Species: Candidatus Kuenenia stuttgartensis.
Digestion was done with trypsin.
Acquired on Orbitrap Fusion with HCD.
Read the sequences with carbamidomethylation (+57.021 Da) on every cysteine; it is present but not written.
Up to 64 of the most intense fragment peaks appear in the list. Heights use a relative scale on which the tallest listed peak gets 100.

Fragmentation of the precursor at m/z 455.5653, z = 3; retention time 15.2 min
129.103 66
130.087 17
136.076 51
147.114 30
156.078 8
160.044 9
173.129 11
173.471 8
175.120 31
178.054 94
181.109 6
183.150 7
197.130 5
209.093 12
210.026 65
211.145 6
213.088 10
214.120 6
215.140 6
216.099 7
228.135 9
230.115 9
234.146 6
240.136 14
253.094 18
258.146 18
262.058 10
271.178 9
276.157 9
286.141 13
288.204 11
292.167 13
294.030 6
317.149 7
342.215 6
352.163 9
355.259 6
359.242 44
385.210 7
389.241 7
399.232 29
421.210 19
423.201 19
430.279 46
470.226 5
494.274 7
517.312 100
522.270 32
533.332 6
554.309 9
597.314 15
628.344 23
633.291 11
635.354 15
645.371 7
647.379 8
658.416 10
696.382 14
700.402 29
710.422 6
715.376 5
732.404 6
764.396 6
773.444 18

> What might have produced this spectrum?
YKEPDSQSAAIR - 99%

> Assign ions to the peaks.
136.076 = Y immonium | 175.120 = y1 | 230.115 = int(SAA) | 271.178 = y2-NH3 | 288.204 = y2 | 292.167 = b2 | 317.149 = b5^2 | 342.215 = y3-NH3 | 359.242 = y3 | 421.210 = b3 | 430.279 = y4 | 470.226 = int(KEPD) | 517.312 = y5 | 628.344 = y6-NH3 | 633.291 = b5 | 645.371 = y6 | 715.376 = y7-NH3 | 732.404 = y7